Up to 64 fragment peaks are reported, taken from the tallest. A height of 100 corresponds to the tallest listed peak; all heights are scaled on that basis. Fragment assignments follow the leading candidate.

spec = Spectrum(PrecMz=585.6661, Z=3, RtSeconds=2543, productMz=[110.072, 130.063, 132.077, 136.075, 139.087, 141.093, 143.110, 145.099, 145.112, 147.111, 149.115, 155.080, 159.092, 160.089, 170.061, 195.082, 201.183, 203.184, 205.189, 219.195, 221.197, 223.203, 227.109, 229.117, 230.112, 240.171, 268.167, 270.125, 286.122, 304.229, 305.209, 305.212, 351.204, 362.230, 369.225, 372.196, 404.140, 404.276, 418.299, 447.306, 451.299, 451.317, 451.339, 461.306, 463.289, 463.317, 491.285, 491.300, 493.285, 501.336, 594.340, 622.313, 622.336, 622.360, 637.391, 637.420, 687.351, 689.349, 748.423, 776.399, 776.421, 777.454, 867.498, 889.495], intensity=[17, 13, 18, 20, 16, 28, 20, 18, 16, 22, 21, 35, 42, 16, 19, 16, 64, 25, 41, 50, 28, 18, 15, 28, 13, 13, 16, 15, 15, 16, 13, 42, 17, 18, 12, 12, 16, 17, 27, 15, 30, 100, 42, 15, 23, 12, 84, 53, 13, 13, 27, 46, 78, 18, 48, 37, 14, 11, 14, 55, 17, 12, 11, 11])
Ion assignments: 451.32 y_1+, 637.39 y_2+, 491.29 b_1+, 622.34 b_2+, 776.40 b_4+, 889.50 b_5+, 748.42 y_3-NH3+, 463.29 a_1+, 594.34 a_2+, 286.12 int MPG, 159.09 imm(W), 305.21 cleaved tag
Leading candidate: [iTRAQ8plex]-WMPGITQWK[iTRAQ8plex] [0.99]
Mods: an iTRAQ 8-plex tag on the N-terminus and an iTRAQ 8-plex tag on K9 | Elemental formula: C69[13C]14H127N19[15N]2O18S | Theoretical neutral mass: 1753.9799 Da | Mass error: -2.0 ppm | Matched intensity: 31% | Source protein: tRNA (cytosine(34)-C(5))-methyltransferase (KARS1, A0ABI7Y5W9) | Taxon: Felis catus | Neutral mass: 1753.976 Da

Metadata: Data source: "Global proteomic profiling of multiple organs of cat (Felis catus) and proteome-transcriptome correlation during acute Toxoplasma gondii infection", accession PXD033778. The sample was obtained from Felis catus. Experimental condition: time: 7 days post-infection. The protease here was trypsin. The spectra were recorded on TripleTOF 5600.